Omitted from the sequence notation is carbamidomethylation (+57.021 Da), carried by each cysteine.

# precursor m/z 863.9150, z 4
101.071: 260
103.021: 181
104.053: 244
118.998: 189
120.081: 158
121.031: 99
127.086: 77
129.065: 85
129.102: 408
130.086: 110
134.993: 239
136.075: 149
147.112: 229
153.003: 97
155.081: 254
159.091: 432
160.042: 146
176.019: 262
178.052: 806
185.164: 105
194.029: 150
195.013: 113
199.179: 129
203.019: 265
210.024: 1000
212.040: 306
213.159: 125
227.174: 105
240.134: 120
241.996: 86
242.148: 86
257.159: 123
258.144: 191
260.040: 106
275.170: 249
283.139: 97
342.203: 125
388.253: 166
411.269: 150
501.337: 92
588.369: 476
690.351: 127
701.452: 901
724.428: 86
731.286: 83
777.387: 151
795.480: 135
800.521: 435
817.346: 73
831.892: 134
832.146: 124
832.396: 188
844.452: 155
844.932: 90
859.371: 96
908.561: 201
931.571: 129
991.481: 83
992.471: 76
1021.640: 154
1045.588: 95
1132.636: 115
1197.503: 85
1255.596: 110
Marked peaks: 101.071 -> a2 | 104.053 -> imm. M | 129.065 -> b2 | 129.102 -> y1-H2O | 130.086 -> y1-NH3 | 147.112 -> y1 | 257.159 -> y2-H2O | 258.144 -> y2-NH3 | 275.170 -> y2 | 283.139 -> b4 | 388.253 -> y3 | 501.337 -> y4 | 588.369 -> y5 | 701.452 -> y6 | 800.521 -> y7 | 831.892 -> y29++++ | 832.146 -> y29++++ M+1 | 832.396 -> y29++++ M+2 | 991.481 -> y17++ | 1132.636 -> y10
Top candidate: GAPGPSTCMKENQLESQKMDMSNMVLSLIQK
Assignment confidence: probable, 90%
Mods: only the fixed ones
Chemical formula: C142H242N40O49S5
Calculated monoisotopic mass: 3451.6278 Da
Backbone bonds with an ion: 11 of 30
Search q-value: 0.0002
Order not fixed by the main ion series: G1-A2, P3-G4, P5-L14, E15-M21, S22-M24

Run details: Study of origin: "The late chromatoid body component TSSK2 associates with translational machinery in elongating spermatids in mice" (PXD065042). The sample comes from Mus musculus. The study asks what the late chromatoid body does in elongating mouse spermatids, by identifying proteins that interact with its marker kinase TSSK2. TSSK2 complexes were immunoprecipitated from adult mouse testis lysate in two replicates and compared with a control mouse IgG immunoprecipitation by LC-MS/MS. Sample details: strain: C57BL/6; material: testis lysate; treatment: anti-TSSK2 immunoprecipitation; extract: co-immunoprecipitation on Protein G beads. Peptides were generated by digestion with trypsin. Instrument: Q Exactive HF (fragmentation by HCD).